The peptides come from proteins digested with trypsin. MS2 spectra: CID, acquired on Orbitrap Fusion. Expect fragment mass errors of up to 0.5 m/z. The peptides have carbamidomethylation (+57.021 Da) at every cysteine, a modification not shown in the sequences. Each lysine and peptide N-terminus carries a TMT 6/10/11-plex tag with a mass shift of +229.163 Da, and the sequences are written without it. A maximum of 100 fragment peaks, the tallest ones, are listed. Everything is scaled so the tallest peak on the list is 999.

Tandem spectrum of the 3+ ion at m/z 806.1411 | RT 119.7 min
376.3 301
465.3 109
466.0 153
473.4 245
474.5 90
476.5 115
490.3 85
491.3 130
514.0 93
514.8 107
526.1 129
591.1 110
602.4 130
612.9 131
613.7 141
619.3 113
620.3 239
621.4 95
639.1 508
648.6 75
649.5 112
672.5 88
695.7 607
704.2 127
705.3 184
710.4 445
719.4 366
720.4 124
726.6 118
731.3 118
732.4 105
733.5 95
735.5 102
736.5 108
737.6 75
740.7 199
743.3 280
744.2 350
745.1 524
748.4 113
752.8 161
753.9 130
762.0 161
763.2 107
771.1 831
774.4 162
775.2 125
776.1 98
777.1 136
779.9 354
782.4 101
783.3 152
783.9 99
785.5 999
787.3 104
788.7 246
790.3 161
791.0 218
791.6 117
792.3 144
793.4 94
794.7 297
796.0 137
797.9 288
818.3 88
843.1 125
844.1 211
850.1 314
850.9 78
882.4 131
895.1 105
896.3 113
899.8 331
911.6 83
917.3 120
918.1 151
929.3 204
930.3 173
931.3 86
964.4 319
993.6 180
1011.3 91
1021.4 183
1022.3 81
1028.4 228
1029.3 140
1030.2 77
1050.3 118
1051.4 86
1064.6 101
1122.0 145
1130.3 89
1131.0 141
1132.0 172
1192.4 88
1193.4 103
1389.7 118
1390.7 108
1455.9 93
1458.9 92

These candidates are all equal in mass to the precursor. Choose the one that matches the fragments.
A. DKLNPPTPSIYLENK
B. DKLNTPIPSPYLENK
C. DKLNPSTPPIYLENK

It is A, DKLNPPTPSIYLENK. Matched b and y ions: 18 for A, 14 for B and 16 for C.

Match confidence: 99%
Peak labels: 376.3 [y1]; 465.3 [b4 2+]; 490.3 [y2]; 514.0 [b5 2+]; 612.9 [b7 2+]; 619.3 [y3]; 695.7 [y10 2+]; 744.2 [y11 2+]; 843.1 [b11 2+]; 899.8 [b12 2+]; 911.6 [b4-H2O]; 964.4 [b13 2+]; 1021.4 [b14 2+]